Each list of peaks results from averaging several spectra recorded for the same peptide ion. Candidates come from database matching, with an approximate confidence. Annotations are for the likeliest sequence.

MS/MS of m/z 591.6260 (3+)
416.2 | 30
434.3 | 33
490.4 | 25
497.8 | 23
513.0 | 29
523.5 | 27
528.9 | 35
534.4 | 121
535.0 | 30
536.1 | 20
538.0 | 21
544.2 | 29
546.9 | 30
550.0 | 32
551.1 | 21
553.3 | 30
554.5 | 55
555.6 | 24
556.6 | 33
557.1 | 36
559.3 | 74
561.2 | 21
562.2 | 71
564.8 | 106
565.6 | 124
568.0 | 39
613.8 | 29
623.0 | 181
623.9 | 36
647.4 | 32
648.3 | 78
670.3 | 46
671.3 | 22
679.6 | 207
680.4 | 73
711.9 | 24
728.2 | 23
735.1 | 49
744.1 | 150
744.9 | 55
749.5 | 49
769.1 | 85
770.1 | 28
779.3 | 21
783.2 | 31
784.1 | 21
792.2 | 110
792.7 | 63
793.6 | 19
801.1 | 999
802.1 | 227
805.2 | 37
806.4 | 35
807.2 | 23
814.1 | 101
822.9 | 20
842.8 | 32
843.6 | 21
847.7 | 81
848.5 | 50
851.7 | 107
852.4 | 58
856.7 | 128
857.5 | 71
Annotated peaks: 434.3: y4 | 623.0: y10^2+ | 679.6: y11^2+ | 744.1: y12^2+ | 801.1: y13^2+ | 534.4: y13^3+ | 851.7: y14^2+ | 814.1: b14^2+
Likeliest peptide: ATNELHLM[Oxidation]YLHATDK
How sure: very high
Not ruled out: none
Elemental formula: C77H121N21O25S; Theoretical neutral mass: 1771.8563 Da; Share of listed intensity explained: 42%; Cleavages seen: 7 of 14; Species: Escherichia coli; Stretches of unproven order: H6-H11, A12-D14

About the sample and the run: Sample source (organism): Escherichia coli. MS/MS fragmentation: CID. Fragment masses are of low resolution, good to about 0.5 m/z.